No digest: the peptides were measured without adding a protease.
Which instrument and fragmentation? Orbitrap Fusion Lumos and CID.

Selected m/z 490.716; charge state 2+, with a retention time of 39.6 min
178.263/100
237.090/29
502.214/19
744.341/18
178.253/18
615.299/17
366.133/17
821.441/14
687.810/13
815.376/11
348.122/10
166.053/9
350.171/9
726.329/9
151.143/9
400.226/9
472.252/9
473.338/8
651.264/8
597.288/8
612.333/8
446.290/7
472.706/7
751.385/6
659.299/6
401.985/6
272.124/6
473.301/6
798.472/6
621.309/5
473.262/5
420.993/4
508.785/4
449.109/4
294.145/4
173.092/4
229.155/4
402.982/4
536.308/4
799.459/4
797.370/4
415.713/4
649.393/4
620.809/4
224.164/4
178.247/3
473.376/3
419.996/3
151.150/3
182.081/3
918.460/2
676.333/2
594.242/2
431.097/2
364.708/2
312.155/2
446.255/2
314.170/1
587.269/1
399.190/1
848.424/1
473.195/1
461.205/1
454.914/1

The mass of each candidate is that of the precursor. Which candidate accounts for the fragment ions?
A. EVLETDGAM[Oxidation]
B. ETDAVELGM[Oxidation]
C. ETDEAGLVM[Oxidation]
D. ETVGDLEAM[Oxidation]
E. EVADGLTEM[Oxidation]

The answer is ETVGDLEAM[Oxidation], option D.

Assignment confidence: very strong, 99%
Peak assignments: [(166.05, "y1"), (173.09, "y2-CH4SO"), (237.09, "y2"), (272.12, "internal-VGD"), (312.16, "b3-H2O"), (314.17, "internal-LEA"), (348.12, "y3-H2O"), (366.13, "y3"), (461.21, "y4-H2O"), (502.21, "b5"), (587.27, "y6-CH4SO"), (594.24, "y5"), (597.29, "b6-H2O"), (615.30, "b6"), (651.26, "y6"), (726.33, "b7-H2O"), (744.34, "b7"), (797.37, "b8-H2O"), (815.38, "b8")]